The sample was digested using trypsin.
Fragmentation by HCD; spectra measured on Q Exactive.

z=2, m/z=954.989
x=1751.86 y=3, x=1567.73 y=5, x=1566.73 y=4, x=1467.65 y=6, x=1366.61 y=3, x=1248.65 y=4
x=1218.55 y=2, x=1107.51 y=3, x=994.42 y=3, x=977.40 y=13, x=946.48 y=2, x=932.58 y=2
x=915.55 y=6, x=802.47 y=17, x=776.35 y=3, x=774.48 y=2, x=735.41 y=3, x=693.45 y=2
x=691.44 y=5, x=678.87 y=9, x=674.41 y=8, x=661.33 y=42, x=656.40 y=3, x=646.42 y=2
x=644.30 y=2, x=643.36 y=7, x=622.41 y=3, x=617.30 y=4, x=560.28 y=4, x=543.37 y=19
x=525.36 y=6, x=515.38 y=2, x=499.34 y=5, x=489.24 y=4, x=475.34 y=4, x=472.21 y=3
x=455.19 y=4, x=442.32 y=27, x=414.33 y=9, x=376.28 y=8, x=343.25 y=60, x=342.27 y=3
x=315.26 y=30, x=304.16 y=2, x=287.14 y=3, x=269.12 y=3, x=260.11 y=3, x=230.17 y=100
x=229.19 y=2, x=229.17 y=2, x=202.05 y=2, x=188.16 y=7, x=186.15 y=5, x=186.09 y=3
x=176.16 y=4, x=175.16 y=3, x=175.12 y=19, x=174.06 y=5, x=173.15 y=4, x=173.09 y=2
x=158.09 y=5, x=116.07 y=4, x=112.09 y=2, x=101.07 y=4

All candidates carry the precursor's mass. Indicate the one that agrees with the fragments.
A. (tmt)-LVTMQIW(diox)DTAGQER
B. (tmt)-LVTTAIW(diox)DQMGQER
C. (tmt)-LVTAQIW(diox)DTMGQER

Answer: A ((tmt)-LVTMQIW(diox)DTAGQER). Matching b and y ions: 18 for A, 9 for B and 9 for C.

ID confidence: 0.90
Peak labels: 175.12 (y1) | 304.16 (y2) | 489.24 (y4) | 560.28 (y5) | 661.33 (y6) | 776.35 (y7) | 994.42 (y8) | 1107.51 (y9) | 1366.61 (y11) | 1467.65 (y12) | 1566.73 (y13) | 343.25 (b1) | 442.32 (b2) | 543.37 (b3) | 674.41 (b4) | 802.47 (b5) | 915.55 (b6) | 1248.65 (b8) | 158.09 (y1-NH3) | 287.14 (y2-NH3) | 472.21 (y4-NH3) | 644.30 (y6-NH3) | 977.40 (y8-NH3) | 1218.55 (y10-NH3) | 525.36 (b3-H2O) | 656.40 (b4-H2O) | 315.26 (a1) | 414.33 (a2) | 515.38 (a3) | 646.42 (a4) | 774.48 (a5) | 946.48 (prec-NH3++) | 173.09 (internal TA) | 186.09 (internal GQ) | 260.11 (internal MQ) | 101.07 (Imm-Q) | 112.09 (Imm-R-NH3) | 230.17 (cleaved tag) | 1567.73 (y13 iso1)